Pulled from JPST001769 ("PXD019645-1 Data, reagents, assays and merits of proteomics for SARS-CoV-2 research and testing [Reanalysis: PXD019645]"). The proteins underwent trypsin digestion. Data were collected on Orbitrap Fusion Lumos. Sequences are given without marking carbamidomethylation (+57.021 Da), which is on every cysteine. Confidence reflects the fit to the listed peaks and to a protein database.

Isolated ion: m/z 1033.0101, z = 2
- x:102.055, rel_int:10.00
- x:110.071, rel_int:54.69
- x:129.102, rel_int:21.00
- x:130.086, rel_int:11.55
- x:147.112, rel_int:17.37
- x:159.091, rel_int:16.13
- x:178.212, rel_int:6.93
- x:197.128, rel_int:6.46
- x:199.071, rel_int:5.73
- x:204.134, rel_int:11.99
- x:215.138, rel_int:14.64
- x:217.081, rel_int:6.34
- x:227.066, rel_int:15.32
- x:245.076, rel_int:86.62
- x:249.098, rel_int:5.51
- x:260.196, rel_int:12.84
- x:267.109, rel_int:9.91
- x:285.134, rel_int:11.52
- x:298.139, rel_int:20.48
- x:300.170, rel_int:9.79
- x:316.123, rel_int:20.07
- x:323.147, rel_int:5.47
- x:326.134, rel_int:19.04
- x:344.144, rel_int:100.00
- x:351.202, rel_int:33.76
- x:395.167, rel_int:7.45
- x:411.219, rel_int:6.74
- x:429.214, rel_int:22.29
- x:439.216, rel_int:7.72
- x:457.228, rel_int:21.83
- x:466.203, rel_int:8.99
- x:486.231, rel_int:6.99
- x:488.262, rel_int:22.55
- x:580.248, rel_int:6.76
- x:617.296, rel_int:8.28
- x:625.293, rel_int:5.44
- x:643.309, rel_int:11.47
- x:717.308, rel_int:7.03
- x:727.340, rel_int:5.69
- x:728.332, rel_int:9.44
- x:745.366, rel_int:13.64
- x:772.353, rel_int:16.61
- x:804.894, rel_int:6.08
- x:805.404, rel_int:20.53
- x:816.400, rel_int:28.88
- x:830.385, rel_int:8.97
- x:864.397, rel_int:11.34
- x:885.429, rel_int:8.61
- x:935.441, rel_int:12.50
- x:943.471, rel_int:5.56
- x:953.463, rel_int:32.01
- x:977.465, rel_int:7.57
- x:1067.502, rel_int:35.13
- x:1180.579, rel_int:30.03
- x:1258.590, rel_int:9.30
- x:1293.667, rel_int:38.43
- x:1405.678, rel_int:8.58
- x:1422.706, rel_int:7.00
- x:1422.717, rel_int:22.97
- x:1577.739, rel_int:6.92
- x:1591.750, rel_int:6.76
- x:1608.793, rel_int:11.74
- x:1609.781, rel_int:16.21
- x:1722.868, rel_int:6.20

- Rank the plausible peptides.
  EDVIWELLNHAQEHFGK
Probability: 0.99
Not ruled out: none in contention

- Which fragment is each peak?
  [(344.14, "b3"), (245.08, "b2"), (110.07, "immonium H"), (1293.67, "y11"), (1067.50, "y9"), (351.20, "y3"), (953.46, "y8"), (1180.58, "y10"), (816.40, "y7"), (1422.72, "y12"), (488.26, "y4"), (429.21, "internal IWE"), (457.23, "b4"), (129.10, "y1-H2O"), (326.13, "b3-H2O"), (147.11, "y1"), (772.35, "b6"), (159.09, "immonium W"), (227.07, "b2-H2O"), (745.37, "y6"), (935.44, "y8-H2O"), (204.13, "y2"), (1608.79, "y13"), (130.09, "y1-NH3"), (285.13, "internal HF"), (643.31, "b5"), (102.06, "a1"), (267.11, "internal EH"), (300.17, "internal IW"), (728.33, "y6-NH3"), (466.20, "internal HAQE"), (885.43, "b7"), (1405.68, "y12-NH3"), (617.30, "y5"), (439.22, "b4-H2O"), (395.17, "internal QEH"), (1577.74, "b13"), (1591.75, "y13-NH3"), (217.08, "a2"), (804.89, "y13²⁺"), (727.34, "y6-H2O"), (249.10, "internal EH-H2O"), (323.15, "internal NHA"), (625.29, "b5-H2O")]

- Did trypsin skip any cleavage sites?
  There are none.

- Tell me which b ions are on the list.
  b2, b3, b4, b5, b6, b7 and b13.